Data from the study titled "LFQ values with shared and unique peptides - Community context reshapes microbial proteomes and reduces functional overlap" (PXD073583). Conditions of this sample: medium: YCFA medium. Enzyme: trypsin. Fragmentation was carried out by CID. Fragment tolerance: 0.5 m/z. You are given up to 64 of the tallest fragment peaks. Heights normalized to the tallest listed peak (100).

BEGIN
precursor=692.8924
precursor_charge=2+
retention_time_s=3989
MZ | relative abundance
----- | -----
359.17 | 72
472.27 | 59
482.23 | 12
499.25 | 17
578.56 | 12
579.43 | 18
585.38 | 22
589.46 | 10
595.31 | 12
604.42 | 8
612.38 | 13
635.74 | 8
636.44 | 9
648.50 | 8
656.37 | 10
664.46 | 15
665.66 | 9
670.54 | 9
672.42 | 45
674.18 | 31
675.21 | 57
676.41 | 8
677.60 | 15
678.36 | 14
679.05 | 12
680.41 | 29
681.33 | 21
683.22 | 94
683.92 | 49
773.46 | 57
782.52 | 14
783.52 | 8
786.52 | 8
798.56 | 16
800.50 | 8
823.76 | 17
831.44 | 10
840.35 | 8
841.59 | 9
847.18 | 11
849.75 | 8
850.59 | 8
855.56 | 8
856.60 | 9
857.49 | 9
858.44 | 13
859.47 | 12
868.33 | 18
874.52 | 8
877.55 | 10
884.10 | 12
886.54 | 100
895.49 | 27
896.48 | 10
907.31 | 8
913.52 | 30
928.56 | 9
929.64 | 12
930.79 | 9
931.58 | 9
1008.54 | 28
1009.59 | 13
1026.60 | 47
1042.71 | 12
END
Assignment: LDNGVLTSILPSR
Assignment confidence: very high
Modifications: none
Elemental formula: C60H105N17O20
Theoretical neutral mass: 1383.7722 Da
Matched intensity: 48%
Backbone bonds with an ion: 8 of 12
Measured neutral mass: 1383.770 Da
Order not fixed by the main ion series: D2-N3, G4-V5, P11-R13
Fragment assignments:
* 359.17 = y3
* 472.27 = y4
* 482.23 = b5-NH3
* 499.25 = b5
* 585.38 = y5
* 595.31 = b6-NH3
* 612.38 = b6
* 636.44 = y12++
* 672.42 = y6
* 683.92 = p-H2O++
* 773.46 = y7
* 800.50 = b8
* 886.54 = y8
* 895.49 = b9-H2O
* 913.52 = b9
* 1008.54 = b10-H2O
* 1026.60 = b10
* 1042.71 = y10